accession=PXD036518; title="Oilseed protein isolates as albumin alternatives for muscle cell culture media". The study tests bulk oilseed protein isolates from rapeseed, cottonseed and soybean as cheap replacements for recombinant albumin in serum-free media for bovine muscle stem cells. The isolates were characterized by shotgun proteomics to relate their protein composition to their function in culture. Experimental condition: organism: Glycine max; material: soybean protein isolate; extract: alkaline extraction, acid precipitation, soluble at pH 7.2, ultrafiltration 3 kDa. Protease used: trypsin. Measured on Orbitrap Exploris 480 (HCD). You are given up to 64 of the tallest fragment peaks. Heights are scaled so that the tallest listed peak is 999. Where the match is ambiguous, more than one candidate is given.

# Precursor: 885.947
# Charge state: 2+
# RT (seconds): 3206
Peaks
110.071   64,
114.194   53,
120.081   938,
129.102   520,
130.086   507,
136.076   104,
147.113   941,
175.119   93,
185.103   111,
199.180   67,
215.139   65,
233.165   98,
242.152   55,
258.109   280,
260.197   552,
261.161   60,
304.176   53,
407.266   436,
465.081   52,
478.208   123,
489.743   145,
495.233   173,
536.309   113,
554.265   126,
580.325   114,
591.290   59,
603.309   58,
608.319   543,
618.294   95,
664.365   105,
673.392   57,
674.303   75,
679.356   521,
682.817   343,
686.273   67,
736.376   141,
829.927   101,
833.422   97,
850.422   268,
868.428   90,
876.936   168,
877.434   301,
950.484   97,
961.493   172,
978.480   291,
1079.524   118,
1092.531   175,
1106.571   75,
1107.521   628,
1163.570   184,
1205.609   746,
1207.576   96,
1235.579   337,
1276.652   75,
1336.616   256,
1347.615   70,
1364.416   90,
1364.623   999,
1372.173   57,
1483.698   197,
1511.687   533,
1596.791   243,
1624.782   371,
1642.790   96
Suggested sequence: [Formyl]-RFYLAGNQEQEFLK
Match probability: 80%
Explained peaks: 120.08: immonium F, 129.10: y1-H2O, 130.09: y1-NH3, 136.08: immonium Y, 147.11: y1, 185.10: b1, 233.17: FL-CO internal, 258.11: QE internal, 260.20: y2, 261.16: FL internal, 304.18: a2, 407.27: y3, 478.21: b3-NH3, 489.74: b8++, 495.23: b3, 536.31: y4, 554.27: b9++, 580.33: a4, 591.29: b4-NH3, 608.32: b4, 618.29: b10++, 664.37: y5, 674.30: b11-NH3++, 679.36: b5, 682.82: b11++, 736.38: b6, 850.42: b7, 876.94: p-H2O++, 877.43: p-NH3++, 950.48: a8, 978.48: b8, 1079.52: a9, 1092.53: y9, 1107.52: b9, 1163.57: y10, 1235.58: b10, 1276.65: y11, 1364.62: b11, 1483.70: a12, 1511.69: b12, 1596.79: a13, 1624.78: b13